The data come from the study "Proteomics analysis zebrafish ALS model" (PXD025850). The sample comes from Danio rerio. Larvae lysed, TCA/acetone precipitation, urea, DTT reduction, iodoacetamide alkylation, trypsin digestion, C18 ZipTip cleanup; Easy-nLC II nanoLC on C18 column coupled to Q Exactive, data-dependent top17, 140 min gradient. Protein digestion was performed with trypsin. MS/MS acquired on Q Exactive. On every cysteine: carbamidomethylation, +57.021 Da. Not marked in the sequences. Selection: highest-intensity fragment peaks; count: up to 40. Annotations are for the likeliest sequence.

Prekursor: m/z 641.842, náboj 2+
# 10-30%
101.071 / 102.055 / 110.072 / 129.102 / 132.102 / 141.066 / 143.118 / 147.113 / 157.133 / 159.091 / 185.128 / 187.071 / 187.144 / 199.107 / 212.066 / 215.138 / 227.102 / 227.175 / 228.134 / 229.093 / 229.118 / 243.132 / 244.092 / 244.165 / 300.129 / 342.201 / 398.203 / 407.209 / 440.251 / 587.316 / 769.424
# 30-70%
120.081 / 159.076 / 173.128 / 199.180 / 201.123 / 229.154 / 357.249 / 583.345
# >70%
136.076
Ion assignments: 357.249 = y3 | 583.345 = y5 | 129.102 = y1-H2O | 229.093 = b2 | 769.424 = y6 | 147.113 = y1 | 102.055 = immonium E | 212.066 = b2-NH3 | 159.091 = immonium W | 300.129 = b3
First choice: NNATIWPEPLK - very strong, 99%
PTMs: none
Elemental formula: C59H91N15O17
Intensity explained: 24%
Bond coverage: 6 of 10
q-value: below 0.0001
Source protein: Titin isoform X1 (ttn.2, A0AC58GHF7)
Neutral mass: 1281.669 Da
Order taken from the database: T4-I5, P7-E8, P9-L10